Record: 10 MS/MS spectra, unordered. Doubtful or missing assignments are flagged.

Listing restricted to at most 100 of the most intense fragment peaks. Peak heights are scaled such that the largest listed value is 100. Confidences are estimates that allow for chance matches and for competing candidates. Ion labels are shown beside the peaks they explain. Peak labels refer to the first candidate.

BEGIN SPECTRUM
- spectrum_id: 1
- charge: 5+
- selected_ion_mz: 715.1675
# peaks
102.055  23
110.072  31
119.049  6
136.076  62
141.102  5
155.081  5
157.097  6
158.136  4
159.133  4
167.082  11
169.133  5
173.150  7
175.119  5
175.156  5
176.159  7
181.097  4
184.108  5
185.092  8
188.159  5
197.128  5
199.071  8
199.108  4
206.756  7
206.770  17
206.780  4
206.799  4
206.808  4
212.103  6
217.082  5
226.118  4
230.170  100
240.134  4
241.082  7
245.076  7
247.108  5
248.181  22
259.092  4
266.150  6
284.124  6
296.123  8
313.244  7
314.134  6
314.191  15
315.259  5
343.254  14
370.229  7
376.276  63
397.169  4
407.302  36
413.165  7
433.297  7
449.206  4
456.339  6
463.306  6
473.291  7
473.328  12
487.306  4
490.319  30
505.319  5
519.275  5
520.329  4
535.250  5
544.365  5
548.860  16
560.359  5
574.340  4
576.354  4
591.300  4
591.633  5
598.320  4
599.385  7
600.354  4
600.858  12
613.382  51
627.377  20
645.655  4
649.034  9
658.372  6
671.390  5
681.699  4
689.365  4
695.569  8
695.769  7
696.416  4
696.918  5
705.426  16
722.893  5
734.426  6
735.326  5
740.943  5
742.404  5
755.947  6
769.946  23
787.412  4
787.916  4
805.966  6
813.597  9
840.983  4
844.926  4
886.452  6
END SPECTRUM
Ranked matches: no reliable match

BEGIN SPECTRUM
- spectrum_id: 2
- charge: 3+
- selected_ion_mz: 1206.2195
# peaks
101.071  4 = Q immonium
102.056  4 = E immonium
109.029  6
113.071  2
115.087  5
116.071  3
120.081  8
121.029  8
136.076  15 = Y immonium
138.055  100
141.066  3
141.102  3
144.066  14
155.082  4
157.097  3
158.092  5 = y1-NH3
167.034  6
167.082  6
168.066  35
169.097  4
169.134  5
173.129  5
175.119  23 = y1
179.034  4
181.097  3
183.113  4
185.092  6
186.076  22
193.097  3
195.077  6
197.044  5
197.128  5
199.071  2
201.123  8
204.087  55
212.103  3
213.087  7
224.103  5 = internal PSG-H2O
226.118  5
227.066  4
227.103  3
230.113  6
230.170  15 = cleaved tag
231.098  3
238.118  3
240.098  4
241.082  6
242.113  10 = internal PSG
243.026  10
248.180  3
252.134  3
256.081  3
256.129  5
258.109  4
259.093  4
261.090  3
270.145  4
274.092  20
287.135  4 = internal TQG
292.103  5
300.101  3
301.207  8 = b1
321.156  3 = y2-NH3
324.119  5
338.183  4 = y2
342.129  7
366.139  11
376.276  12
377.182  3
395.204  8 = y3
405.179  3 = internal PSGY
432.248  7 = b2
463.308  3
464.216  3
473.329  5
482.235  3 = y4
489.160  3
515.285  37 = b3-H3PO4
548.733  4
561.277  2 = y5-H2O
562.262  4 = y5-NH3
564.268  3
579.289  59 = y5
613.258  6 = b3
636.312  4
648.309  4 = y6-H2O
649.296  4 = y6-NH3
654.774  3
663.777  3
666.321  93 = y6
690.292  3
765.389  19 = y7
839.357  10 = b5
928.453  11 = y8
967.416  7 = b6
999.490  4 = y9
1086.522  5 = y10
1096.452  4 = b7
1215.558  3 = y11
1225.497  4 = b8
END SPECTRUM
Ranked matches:
1) (+229.16)-AMT(+79.97)PEQEETASLLSSVTQGMESAYVSPSGYR picked at isotope +1, firm

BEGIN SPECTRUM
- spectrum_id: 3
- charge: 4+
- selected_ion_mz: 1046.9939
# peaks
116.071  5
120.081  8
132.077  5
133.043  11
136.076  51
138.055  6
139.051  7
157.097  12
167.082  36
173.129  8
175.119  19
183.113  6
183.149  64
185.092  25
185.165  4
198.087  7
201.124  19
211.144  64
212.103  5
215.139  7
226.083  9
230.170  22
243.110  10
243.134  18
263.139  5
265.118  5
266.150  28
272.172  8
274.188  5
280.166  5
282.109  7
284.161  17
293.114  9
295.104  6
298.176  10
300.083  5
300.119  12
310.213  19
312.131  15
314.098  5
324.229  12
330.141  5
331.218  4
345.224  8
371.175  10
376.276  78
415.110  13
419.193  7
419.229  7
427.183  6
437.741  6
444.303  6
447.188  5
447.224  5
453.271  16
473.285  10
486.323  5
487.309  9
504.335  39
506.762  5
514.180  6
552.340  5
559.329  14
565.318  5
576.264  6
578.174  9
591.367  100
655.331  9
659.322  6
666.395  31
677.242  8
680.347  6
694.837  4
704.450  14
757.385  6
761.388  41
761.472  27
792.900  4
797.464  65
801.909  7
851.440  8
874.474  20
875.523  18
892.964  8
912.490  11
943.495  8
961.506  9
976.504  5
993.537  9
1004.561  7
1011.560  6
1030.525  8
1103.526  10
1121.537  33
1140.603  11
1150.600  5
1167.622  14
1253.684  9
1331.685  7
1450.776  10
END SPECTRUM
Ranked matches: not identified

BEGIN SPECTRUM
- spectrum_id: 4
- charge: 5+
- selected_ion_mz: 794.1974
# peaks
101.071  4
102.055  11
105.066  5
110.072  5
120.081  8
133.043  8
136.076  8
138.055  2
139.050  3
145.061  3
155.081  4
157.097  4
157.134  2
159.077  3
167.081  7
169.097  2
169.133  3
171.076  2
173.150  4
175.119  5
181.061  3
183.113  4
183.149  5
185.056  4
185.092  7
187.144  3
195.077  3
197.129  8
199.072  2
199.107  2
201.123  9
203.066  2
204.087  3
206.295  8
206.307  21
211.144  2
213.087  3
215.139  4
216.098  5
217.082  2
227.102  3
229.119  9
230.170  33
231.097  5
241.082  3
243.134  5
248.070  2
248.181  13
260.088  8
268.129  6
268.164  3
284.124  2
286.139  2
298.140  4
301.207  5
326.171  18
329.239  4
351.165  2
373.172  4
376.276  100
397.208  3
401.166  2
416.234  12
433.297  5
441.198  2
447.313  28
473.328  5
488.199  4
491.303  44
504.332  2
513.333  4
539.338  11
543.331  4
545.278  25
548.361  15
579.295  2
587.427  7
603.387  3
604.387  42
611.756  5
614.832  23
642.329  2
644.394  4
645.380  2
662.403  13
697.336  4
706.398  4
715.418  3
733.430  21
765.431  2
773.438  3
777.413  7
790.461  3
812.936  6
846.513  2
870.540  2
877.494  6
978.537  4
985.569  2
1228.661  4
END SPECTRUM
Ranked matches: no confident match

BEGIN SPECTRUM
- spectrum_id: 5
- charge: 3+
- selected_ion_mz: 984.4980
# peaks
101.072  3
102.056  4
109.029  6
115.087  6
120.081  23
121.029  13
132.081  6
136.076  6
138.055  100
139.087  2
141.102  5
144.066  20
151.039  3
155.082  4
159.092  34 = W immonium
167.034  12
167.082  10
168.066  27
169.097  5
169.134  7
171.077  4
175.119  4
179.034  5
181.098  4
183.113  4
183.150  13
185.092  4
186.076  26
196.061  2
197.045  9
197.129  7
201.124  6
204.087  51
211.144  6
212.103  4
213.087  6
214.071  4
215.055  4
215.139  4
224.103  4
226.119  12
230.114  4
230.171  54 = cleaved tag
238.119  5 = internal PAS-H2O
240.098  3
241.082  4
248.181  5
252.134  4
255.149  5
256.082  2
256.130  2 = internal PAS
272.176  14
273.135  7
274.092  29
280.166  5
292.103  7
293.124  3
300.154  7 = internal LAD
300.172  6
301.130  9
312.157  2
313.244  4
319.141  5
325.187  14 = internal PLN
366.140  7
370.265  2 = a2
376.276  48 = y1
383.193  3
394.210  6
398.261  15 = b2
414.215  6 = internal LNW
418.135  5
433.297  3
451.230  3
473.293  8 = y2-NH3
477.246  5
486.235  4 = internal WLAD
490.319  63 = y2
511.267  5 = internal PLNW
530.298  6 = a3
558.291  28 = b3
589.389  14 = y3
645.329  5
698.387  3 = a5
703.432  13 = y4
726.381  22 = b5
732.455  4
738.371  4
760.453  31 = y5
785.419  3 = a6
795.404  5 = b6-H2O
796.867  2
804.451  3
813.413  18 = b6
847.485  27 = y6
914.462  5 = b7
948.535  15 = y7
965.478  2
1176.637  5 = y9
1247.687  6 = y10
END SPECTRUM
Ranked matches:
1) (+229.16)-PAC(+57.02)PASTS(+79.97)PLNWLADLTSGNVNK(+229.16), firm

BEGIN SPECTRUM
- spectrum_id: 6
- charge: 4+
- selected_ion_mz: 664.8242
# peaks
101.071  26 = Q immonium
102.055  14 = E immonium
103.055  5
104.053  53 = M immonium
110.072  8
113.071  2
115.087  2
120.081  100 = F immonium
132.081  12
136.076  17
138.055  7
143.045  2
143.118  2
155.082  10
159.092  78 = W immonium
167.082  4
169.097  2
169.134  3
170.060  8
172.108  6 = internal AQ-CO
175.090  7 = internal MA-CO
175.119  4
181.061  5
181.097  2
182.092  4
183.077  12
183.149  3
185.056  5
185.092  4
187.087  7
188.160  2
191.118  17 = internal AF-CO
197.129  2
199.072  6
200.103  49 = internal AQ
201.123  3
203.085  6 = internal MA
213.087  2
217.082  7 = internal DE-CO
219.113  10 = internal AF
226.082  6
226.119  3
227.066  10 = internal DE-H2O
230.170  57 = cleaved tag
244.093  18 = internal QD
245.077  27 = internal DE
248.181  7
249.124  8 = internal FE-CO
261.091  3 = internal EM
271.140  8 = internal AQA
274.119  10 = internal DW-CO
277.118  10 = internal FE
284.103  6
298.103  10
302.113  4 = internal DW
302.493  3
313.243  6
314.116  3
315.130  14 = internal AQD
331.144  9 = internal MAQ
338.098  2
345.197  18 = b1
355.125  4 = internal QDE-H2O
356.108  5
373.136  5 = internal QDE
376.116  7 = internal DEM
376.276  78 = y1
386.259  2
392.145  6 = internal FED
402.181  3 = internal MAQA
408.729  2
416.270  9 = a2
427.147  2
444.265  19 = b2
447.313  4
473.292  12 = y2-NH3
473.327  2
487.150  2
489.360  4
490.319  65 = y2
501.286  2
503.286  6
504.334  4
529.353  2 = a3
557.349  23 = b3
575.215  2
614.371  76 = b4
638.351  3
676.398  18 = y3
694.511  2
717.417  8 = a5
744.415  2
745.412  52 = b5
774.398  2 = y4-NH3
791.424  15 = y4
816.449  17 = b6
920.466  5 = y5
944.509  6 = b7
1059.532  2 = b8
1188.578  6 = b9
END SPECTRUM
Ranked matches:
1) (+229.16)-DVLGMAQDEMAQAFEDWNK(+229.16), firm

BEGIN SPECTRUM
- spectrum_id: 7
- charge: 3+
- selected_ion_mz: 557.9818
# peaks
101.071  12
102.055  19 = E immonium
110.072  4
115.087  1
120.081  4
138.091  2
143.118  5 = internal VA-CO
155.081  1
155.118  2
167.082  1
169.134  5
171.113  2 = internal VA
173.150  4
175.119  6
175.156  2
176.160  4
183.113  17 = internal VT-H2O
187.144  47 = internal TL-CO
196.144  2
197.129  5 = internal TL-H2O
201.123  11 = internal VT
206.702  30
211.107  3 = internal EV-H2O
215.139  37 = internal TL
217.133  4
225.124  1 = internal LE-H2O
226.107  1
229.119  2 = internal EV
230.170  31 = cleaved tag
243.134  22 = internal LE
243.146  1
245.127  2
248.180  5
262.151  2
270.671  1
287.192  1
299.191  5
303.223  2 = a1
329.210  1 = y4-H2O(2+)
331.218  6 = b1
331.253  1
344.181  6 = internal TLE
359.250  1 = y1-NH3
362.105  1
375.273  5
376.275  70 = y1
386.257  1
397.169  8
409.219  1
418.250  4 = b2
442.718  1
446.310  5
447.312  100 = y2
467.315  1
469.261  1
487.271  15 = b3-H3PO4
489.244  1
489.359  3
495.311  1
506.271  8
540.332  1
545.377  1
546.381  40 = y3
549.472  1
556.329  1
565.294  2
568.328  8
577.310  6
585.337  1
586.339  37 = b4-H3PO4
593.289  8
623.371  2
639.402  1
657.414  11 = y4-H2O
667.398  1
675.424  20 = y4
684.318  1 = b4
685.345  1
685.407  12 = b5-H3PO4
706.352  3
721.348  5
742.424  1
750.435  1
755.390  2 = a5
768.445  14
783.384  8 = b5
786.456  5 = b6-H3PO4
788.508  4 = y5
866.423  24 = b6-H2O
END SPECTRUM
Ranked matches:
1) (+229.16)-TSS(+79.97)VVTLEVAK(+229.16), good

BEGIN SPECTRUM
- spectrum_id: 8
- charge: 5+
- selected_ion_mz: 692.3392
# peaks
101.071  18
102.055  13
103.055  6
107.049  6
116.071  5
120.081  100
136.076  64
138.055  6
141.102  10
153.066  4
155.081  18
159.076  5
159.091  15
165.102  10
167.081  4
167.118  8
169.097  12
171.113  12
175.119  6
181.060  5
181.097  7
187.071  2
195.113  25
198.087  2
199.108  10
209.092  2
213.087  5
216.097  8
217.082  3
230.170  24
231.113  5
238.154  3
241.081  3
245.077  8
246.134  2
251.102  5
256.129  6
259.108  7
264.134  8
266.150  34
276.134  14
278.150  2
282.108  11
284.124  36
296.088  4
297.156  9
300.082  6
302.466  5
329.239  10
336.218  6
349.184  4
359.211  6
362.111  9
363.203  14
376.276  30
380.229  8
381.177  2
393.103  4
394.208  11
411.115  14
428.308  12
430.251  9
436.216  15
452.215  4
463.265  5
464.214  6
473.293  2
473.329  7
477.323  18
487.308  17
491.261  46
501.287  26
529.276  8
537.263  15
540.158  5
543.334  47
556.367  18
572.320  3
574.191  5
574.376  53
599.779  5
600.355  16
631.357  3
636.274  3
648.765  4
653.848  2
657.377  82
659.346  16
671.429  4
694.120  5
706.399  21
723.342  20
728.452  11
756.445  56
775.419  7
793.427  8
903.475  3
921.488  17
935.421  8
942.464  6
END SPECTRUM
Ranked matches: no reliable match

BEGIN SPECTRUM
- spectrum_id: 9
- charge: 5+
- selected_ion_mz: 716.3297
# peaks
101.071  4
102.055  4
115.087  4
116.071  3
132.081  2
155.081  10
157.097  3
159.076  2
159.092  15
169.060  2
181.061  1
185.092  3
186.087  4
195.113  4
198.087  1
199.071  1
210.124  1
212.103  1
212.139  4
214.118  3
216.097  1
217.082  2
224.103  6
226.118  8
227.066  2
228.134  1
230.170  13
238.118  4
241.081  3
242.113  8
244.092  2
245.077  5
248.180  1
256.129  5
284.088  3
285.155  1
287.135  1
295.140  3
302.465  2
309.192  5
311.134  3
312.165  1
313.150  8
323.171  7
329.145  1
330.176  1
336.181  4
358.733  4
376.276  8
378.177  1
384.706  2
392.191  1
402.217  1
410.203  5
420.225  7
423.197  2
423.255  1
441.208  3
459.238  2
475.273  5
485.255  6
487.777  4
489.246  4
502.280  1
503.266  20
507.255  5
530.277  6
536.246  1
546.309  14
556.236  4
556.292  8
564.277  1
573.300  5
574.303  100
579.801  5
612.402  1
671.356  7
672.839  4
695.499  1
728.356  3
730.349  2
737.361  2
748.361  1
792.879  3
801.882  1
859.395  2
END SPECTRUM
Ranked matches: no reliable match

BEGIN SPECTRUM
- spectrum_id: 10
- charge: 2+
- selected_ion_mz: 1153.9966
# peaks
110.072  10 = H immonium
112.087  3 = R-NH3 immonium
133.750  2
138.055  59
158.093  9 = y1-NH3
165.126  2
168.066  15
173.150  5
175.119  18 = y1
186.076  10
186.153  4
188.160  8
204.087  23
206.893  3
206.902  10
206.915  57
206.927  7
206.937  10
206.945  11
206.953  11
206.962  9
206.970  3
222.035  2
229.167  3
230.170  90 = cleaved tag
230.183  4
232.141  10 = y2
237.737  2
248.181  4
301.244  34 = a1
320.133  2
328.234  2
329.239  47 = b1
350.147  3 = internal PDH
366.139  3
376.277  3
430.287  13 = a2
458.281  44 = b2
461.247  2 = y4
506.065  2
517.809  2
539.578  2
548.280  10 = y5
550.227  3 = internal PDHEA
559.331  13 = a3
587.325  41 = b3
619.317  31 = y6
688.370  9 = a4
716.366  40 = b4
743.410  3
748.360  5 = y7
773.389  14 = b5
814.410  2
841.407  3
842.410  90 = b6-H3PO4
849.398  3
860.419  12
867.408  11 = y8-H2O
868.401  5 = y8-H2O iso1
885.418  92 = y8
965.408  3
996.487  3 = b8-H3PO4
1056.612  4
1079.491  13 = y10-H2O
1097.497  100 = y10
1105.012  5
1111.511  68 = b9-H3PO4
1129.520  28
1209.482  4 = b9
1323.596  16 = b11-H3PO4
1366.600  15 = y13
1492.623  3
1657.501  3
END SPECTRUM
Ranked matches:
1) (+229.16)-VEEEGS(+79.97)PGDPDHEASTQGR picked at isotope +1, firm

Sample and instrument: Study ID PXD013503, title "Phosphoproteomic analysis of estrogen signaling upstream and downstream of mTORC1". The specimen is from Homo sapiens. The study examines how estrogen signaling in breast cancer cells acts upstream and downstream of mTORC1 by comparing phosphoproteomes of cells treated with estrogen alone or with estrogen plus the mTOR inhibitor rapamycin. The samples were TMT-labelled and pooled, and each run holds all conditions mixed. Cells digested with trypsin, TMT-labelled, phosphopeptide-enriched and fractionated; LC-MS/MS on a Q Exactive. These spectra were measured on Q Exactive.